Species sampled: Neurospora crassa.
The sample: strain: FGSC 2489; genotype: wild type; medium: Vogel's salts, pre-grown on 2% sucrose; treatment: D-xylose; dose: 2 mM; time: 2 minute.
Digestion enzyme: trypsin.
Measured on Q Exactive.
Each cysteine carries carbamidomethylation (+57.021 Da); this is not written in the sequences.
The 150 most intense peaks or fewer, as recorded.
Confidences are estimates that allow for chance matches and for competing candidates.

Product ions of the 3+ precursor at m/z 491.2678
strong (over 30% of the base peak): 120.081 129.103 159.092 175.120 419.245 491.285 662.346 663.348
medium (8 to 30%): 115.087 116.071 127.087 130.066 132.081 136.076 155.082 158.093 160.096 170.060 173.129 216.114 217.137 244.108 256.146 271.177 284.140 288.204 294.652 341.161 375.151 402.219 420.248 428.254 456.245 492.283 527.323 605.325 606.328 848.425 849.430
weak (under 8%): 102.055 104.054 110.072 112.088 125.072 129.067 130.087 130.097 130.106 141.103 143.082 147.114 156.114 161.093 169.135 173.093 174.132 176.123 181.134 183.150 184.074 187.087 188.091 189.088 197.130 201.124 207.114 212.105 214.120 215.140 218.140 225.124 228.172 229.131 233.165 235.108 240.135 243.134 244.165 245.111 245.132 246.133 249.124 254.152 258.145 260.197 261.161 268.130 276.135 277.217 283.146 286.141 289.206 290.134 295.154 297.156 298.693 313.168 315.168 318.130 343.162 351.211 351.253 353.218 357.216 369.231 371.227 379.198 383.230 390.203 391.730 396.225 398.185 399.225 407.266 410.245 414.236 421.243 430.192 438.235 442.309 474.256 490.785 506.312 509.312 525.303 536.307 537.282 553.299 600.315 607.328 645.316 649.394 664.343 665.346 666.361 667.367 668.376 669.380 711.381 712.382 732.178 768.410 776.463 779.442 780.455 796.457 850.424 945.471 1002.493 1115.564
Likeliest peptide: VKELGPWGWMLR, firm, 98%
PTMs: none
Chemical formula: C70H106N18O15S
Calculated monoisotopic mass: 1470.7806 Da
Error: +0.7 ppm
Bond coverage: 10 of 11
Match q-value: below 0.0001
Protein match: Large ribosomal subunit protein bL28m (mrpl24, Q7SC44)
Residues: 167-178
Taxon: Neurospora crassa
Observed mass: 1470.782 Da
Marked peaks: 662.346 is y5 | 159.092 is Imm-W | 419.245 is y3 | 175.120 is y1 | 663.348 is y5 13C | 605.325 is y4 | 848.425 is y6 | 244.108 is int WG | 288.204 is y2 | 271.177 is y2-17 | 155.082 is int GP | 606.328 is y4 13C | 127.087 is int GP-28 | 849.430 is y6 13C | 284.140 is int PW | 216.114 is int WG-28 | 420.248 is y3 13C | 217.137 is int ML-28 | 294.652 is y4-17^2 | 402.219 is y3-17 | 341.161 is int GPW | 527.323 is b5 | 256.146 is int PW-28 | 160.096 is Imm-W 13C | 375.151 is int GWM | 428.254 is int KELG | 158.093 is y1-17 | 228.172 is b2 | 104.054 is Imm-M | 176.123 is y1 13C | 357.216 is b3 | 215.140 is int EL-28 | 240.135 is int KE-18 | 245.132 is int ML | 1002.493 is y8 | 102.055 is Imm-E | 295.154 is y4-17^2 13C | 112.088 is Imm-R-17 | 645.316 is y5-17 | 289.206 is y2 13C | 318.130 is int WM | 607.328 is y4 13C2 | 243.134 is int EL | 245.111 is int WG 13C | 945.471 is y7 | 430.192 is int WGW | 398.185 is int GPWG | 258.145 is int KE | 290.134 is int WM-28 | 225.124 is int EL-18 | 218.140 is int ML-28 13C | 509.312 is b5-18